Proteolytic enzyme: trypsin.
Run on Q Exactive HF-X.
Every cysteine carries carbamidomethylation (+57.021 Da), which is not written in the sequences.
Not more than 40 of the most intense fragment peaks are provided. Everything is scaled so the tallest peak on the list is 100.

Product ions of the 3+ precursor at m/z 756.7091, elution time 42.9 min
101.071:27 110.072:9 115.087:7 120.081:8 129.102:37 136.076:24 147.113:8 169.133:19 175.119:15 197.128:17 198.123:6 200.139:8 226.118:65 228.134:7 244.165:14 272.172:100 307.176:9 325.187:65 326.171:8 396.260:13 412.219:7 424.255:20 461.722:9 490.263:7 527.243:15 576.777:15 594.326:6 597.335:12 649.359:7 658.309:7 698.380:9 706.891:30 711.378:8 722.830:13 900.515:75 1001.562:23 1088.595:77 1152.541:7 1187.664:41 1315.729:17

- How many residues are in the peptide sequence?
  The peptide has 19 residues.

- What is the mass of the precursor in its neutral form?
  It is 2267.105 Da, since (m/z − 1.00728) × 3 gives that value.

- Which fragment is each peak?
  175.12 is y1+, 272.17 is y2+, 597.34 is y5+, 711.38 is y6+, 461.72 is b8++, 527.24 is b9++, 1152.54 is b10+, 576.78 is b10++, 658.31 is b11++, 722.83 is b12++, 326.17 is PLD internal, 110.07 is H immonium, 136.08 is Y immonium

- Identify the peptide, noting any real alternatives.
  EGALHREEMVYELNPLDPR
Posterior probability: 99%
Probable co-eluting peptide: VPQVSTPTLVEVSR, charge 2, m/z 756.43; its peaks: 197.13 is b2+, 325.19 is b3+, 424.26 is b4+, 490.26 is y4+, 900.52 is y8+, 1001.56 is y9+, 1088.60 is y10+, 1187.66 is y11+, 1315.73 is y12+